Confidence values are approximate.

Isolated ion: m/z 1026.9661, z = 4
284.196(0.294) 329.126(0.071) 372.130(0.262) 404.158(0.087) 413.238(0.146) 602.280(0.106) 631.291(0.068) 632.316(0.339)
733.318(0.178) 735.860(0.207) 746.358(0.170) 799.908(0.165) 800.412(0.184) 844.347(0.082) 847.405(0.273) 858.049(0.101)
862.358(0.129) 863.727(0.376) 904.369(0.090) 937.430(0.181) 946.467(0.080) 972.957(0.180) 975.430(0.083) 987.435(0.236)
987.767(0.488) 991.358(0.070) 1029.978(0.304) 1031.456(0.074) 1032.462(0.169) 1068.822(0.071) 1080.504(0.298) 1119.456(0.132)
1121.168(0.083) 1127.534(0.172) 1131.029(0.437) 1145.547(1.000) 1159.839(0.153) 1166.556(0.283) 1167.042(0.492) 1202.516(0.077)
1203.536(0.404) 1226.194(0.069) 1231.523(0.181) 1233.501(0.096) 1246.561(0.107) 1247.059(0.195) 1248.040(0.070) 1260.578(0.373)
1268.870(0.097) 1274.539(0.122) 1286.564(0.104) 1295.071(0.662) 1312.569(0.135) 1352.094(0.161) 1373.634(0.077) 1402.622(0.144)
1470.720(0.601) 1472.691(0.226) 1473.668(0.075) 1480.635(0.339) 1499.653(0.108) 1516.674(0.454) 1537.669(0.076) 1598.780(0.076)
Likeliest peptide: GLLESEDC(cam)KLPC(cam)NPC(cam)ATTNAC(cam)DKPIGPC(cam)VTNPC(cam)VTR
Match confidence: 0.99
Modified residues: carbamidomethylation on C8, carbamidomethylation on C12, carbamidomethylation on C15, carbamidomethylation on C21, carbamidomethylation on C28 and carbamidomethylation on C33; Precursor error: +1.3 ppm; Matched intensity: 77%; Bonds covered: 24 of 35; Order not fixed by the main ion series: G1-L3, E6-D7, P11-C12, C21-D22, P24-I25, P27-C28, P32-R36
What each peak is:
284.196(0.294)(b3) 329.126(0.071)(internal PC(cam)A) 372.130(0.262)(internal PC(cam)N) 404.158(0.087)(internal DC(cam)K) 413.238(0.146)(b4) 602.280(0.106)(y10^2) 631.291(0.068)(unknown) 632.316(0.339)(y5)
733.318(0.178)(unknown) 735.860(0.207)(y13^2) 746.358(0.170)(y6) 799.908(0.165)(y14^2) 800.412(0.184)(y14^2+i) 844.347(0.082)(unknown) 847.405(0.273)(y7) 858.049(0.101)(unknown)
862.358(0.129)(unknown) 863.727(0.376)(y23^3) 904.369(0.090)(b8) 937.430(0.181)(y16^2) 946.467(0.080)(y8) 972.957(0.180)(y17^2) 975.430(0.083)(unknown) 987.435(0.236)(y26^3)
987.767(0.488)(y26^3+i) 991.358(0.070)(unknown) 1029.978(0.304)(y18^2) 1031.456(0.074)(unknown) 1032.462(0.169)(b9) 1068.822(0.071)(unknown) 1080.504(0.298)(y19^2) 1119.456(0.132)(unknown)
1121.168(0.083)(y29^3) 1127.534(0.172)(b10-18) 1131.029(0.437)(y20^2) 1145.547(1.000)(b10) 1159.839(0.153)(unknown) 1166.556(0.283)(y21^2) 1167.042(0.492)(unknown) 1202.516(0.077)(y31^3)
1203.536(0.404)(unknown) 1226.194(0.069)(unknown) 1231.523(0.181)(y32^3) 1233.501(0.096)(unknown) 1246.561(0.107)(y22^2) 1247.059(0.195)(y22^2+i) 1248.040(0.070)(unknown) 1260.578(0.373)(y11)
1268.870(0.097)(unknown) 1274.539(0.122)(y33^3) 1286.564(0.104)(y23-17^2) 1295.071(0.662)(y23^2) 1312.569(0.135)(unknown) 1352.094(0.161)(y24^2) 1373.634(0.077)(unknown) 1402.622(0.144)(b12)
1470.720(0.601)(y13) 1472.691(0.226)(unknown) 1473.668(0.075)(unknown) 1480.635(0.339)(y26^2) 1499.653(0.108)(b13-17) 1516.674(0.454)(b13) 1537.669(0.076)(unknown) 1598.780(0.076)(unknown)

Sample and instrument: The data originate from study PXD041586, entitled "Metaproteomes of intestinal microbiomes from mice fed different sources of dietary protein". Protease used: trypsin. MS2 spectra: HCD, acquired on Q Exactive HF.